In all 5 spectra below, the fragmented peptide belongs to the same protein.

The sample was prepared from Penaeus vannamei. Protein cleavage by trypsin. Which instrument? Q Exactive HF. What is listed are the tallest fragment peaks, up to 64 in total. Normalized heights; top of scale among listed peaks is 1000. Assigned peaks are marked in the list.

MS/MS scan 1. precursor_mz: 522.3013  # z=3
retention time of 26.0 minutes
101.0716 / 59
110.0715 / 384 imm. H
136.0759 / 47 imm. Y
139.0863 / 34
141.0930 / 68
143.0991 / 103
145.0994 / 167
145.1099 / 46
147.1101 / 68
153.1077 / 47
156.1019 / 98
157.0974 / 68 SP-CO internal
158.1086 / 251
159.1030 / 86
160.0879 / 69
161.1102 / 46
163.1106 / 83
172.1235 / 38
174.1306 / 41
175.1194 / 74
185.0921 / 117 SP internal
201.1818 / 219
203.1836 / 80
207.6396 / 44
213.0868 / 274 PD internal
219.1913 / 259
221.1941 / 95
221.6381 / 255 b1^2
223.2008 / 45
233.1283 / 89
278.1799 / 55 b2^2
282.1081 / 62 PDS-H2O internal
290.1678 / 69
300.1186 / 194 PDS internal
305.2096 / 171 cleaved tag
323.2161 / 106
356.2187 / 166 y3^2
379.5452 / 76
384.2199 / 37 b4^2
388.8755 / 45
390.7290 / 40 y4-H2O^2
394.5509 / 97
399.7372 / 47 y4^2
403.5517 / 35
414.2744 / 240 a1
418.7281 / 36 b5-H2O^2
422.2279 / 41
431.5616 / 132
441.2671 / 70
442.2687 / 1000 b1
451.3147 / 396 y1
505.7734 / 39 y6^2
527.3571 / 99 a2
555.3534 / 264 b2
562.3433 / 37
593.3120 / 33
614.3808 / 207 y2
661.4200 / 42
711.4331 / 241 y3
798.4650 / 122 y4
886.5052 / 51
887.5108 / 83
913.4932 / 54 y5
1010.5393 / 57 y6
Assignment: (+304.21)-HIPDSPYK(+304.21)
Estimated confidence: 0.99
Lower-ranked matches: none

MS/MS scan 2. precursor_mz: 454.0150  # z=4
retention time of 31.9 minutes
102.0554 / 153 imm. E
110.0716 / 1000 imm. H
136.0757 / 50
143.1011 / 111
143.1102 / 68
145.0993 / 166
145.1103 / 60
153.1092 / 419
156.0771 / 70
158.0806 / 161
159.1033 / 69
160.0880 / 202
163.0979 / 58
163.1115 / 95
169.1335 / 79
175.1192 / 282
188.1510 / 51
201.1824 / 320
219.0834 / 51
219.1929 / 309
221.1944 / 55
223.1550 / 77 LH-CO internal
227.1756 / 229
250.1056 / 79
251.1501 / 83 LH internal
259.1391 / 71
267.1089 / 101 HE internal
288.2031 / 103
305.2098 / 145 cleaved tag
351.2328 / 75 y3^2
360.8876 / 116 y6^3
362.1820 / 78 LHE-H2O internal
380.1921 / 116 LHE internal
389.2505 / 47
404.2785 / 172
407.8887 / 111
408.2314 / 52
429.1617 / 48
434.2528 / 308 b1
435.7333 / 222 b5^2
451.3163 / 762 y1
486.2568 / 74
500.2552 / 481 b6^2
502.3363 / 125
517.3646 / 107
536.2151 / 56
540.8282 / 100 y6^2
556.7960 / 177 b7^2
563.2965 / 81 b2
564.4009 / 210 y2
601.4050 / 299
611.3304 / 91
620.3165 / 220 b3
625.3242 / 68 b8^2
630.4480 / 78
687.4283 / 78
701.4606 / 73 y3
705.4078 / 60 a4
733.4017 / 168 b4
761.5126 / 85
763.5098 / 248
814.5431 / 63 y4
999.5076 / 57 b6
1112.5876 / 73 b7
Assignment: (+304.21)-EEGLHELHIK(+304.21)
Estimated confidence: 0.99
Lower-ranked matches: none

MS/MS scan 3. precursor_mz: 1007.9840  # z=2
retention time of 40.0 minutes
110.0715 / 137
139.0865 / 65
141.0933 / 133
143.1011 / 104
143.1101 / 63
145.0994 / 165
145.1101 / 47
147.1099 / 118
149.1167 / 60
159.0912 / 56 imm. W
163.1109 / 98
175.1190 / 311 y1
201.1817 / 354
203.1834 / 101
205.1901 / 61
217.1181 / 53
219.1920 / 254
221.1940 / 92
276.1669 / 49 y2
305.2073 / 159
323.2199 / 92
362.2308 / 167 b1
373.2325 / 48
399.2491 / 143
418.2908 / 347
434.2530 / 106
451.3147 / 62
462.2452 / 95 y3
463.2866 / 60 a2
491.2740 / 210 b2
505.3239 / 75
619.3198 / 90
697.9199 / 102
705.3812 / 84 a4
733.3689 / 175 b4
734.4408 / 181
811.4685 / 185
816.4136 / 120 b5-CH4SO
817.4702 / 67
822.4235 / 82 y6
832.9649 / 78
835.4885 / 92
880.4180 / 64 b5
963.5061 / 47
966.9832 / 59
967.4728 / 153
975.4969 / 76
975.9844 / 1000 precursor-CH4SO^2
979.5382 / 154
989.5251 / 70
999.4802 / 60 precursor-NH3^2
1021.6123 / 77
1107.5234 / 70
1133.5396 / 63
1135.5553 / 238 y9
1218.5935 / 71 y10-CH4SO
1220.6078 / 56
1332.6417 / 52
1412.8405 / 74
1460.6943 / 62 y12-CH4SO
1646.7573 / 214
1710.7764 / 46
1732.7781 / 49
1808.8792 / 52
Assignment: (+304.21)-GEQNM(+15.99)PSEFNVWTR
Estimated confidence: 0.99
Lower-ranked matches: none

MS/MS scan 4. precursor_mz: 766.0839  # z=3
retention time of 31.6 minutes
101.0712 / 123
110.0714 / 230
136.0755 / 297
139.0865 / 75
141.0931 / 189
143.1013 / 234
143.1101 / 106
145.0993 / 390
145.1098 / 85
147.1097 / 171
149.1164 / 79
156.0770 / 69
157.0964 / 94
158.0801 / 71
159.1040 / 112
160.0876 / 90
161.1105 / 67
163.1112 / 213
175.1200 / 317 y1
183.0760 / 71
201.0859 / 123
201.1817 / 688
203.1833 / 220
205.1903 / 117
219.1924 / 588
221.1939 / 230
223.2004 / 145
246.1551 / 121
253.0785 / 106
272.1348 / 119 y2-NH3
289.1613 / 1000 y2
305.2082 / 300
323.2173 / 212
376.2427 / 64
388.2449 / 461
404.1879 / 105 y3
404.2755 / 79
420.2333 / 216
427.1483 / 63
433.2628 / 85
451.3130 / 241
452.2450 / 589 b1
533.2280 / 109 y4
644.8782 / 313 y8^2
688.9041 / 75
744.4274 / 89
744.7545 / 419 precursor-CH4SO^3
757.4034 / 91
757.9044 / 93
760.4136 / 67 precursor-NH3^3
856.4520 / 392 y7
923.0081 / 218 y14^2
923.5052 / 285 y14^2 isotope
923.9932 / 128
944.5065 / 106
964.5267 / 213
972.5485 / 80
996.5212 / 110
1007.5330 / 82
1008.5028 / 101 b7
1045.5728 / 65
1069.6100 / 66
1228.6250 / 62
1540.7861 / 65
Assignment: (+304.21)-M(+15.99)PSGSLDK(+304.21)PLIEDNR
Estimated confidence: 0.99
Lower-ranked matches: none

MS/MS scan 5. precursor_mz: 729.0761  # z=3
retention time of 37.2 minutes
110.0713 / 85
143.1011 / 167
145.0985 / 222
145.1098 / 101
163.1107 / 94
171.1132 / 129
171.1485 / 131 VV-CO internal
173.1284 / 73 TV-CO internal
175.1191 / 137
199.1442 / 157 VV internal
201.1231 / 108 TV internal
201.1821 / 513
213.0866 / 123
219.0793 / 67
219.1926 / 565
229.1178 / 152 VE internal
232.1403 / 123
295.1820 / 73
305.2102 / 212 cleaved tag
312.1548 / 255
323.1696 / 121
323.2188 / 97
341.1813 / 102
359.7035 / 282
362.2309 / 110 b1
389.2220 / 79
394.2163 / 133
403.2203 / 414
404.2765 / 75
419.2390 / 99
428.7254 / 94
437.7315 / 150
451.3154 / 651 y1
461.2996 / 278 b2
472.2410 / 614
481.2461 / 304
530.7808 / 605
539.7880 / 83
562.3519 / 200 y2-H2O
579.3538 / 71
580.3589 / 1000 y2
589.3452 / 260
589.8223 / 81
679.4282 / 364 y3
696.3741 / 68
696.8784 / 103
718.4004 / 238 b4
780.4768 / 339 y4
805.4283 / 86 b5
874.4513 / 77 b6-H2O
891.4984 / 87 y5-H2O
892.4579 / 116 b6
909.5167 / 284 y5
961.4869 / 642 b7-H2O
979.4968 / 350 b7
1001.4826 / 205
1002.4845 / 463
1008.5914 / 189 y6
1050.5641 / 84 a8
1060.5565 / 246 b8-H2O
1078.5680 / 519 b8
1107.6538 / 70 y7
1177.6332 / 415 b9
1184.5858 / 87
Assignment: (+304.21)-GVQESSSVVVETVEK(+304.21)
Estimated confidence: 0.99
Lower-ranked matches: none

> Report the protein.
Putative filamin-A isoform X4 (C7M84_021889, A0A3R7Q393).

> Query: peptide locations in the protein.
MPSGSLDKPLIEDNR (80-94), EEGLHELHIK (106-115), GEQNMPSEFNVWTR (524-537), HIPDSPYK (588-595), GVQESSSVVVETVEK (799-813).

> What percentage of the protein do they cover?
7% of the sequence (62 out of 923 residues).